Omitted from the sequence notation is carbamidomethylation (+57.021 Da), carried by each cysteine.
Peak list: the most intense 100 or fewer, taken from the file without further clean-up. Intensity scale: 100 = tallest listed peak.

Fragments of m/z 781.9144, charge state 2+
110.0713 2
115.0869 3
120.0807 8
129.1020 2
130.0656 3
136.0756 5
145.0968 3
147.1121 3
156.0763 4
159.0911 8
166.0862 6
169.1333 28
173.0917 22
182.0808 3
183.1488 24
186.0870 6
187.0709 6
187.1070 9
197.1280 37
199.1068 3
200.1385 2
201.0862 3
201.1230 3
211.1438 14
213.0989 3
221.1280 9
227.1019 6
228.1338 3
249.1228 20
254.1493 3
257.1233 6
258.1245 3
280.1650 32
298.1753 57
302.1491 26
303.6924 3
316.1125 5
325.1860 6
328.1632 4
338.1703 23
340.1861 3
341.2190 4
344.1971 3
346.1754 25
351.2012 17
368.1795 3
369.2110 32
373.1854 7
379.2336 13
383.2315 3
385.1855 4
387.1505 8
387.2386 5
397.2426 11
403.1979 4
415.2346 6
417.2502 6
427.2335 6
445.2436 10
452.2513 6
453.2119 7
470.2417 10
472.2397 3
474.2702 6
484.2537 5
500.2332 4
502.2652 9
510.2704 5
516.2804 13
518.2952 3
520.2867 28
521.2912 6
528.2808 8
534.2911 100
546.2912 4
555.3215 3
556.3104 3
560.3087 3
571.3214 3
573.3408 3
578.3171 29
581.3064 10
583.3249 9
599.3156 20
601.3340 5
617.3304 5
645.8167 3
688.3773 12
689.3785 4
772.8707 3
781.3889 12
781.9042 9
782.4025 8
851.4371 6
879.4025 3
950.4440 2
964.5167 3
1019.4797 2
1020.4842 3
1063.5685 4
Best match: GEEAIVLYPAPPIGH
Match probability: 80%
Other possibilities: nothing close
Precursor neutral mass: 1561.814 Da
Matched peaks: 520.29 = y5, 688.38 = y7, 387.15 = b4, 187.07 = b2, 521.29 = y5 13C, 851.44 = y8, 136.08 = imm Y, 316.11 = b3, 156.08 = y1, 500.23 = b5, 689.38 = y7 13C, 213.10 = y2, 964.52 = y9, 472.24 = a5, 110.07 = imm H

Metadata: This one is from Arabidopsis thaliana. Recorded for this sample: material: anthers; time: flower stage 12-15; genotype: wild type; extract: anti-FLAG immunoprecipitation. Digestion was done with trypsin. Mass spectrometer: LTQ. Fragmentation method: HCD.